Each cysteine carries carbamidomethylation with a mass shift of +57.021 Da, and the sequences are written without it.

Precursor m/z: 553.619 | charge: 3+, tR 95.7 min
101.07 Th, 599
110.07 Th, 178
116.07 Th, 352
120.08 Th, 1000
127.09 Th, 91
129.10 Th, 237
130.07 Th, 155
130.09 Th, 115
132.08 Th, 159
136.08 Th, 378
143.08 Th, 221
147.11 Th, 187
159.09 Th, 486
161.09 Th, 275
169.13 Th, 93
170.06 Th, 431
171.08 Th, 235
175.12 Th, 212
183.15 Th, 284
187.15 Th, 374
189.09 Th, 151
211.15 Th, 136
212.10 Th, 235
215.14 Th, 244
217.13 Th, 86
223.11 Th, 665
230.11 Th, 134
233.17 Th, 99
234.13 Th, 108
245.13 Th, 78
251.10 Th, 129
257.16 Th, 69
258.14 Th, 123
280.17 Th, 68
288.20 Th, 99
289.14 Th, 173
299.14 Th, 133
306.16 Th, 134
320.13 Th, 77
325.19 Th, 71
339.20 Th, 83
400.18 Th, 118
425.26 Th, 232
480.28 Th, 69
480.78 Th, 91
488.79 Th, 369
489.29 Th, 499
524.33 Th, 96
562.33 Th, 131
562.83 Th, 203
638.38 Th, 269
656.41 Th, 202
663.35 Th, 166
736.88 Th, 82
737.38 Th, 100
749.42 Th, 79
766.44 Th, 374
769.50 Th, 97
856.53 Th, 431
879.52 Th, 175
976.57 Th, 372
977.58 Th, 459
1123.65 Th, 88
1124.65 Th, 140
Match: WFYFRPGTLSEQK (confidence 90%)
Mods: none | Chemical formula: C80H111N19O20 | Explained intensity: 26% | Protein: Large ribosomal subunit protein mL46 (CAALFM_C500820WA, Q59X93) | Protein positions: 65-77 | Species: Candida albicans | Residues the ladder does not order: Y3-Q12
Identified fragments:
120.08: immonium F
101.07: immonium Q
159.09: immonium W
136.08: immonium Y
129.10: y(1)-H2O
147.11: y(1)
663.35: y(11)^2
306.16: a(2)
258.14: y(2)-NH3
130.09: y(1)-NH3
737.38: y(12)^2 M+1
736.88: y(12)^2
257.16: y(2)-H2O

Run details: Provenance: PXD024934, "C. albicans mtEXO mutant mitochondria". Organism(s): Candida albicans. The sample: material: isolated mitochondria; extract: FASP trypsin digest. Cleaved with trypsin. Fragment spectra were generated by HCD and measured on LTQ Orbitrap Elite.